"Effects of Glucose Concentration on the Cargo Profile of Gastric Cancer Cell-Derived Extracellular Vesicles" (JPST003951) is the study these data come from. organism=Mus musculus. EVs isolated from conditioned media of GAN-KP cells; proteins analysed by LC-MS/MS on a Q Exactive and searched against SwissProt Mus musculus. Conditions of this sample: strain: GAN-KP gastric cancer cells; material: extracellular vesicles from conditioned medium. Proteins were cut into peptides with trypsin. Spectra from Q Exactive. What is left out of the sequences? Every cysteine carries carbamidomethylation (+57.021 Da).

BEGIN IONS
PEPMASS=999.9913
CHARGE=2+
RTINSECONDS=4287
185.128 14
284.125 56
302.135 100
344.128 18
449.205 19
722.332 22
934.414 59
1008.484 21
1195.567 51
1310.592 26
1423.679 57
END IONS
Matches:
1. (ac)-TSAFKLDFLPDMMVEGR - 0.90
Modified residues: acetylation on the N-terminus
Monoisotopic mass: 1997.9591 Da
Error: +4.5 ppm
Explained intensity: 62%
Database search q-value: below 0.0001
Fragment annotation: y6 722.332; y8 934.414; b3 302.135; b4 449.205; b3-H2O 284.125; internal-PDM 344.128